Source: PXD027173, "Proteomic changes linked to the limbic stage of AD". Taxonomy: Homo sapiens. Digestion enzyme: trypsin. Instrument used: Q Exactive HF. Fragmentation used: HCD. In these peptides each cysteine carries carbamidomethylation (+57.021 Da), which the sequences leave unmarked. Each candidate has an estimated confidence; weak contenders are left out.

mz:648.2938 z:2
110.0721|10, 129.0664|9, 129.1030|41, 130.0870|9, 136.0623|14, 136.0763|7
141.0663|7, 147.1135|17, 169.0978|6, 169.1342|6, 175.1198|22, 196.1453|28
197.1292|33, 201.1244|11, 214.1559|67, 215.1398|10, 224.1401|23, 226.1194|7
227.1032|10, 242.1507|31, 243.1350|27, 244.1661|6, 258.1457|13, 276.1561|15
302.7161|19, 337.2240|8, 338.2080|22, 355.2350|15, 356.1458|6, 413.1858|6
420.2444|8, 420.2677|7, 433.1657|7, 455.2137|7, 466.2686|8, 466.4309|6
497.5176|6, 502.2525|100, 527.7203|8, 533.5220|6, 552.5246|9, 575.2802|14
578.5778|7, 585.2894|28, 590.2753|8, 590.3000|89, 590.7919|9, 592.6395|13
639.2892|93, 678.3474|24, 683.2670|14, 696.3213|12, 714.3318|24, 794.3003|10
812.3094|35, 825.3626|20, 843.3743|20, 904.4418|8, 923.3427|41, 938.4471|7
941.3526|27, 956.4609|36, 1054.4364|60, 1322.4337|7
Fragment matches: y1 (147.1135); y2 (276.1561); y4 (502.2525); y5 (683.2670); y6 (812.3094); y7 (941.3526); y8 (1054.4364); y8++ (527.7203); b2 (242.1507); b3 (355.2350); y1-H2O (129.1030); y1-NH3 (130.0870); y2-H2O (258.1457); y5-H3PO4 (585.2894); y6-H3PO4 (714.3318); y6-H2O (794.3003); y7-H3PO4 (843.3743); y7-H2O (923.3427); y8-H3PO4 (956.4609); b2-H2O (224.1401); b3-H2O (337.2240); b3-NH3 (338.2080); b4-H2O (466.2686); a2 (214.1559); prec-H2O++ (639.2892); internal LE-CO (215.1398); internal PE (227.1032); internal LE (243.1350); internal PEE (356.1458)
Interpretation: QLLEET[+79.9663]PEEK
Match confidence: 99%
Monoisotopic mass: 1294.5694 Da | Matched intensity: 64% | Cleavages seen: 7 of 9 | Protein match: Platelet-activating factor acetylhydrolase IB subunit alpha2 (PAFAH1B2, P68402) | Residues: 215-224 | Taxon: Homo sapiens | Observed mass: 1294.573 Da | Cleavage: one end was not made by the enzyme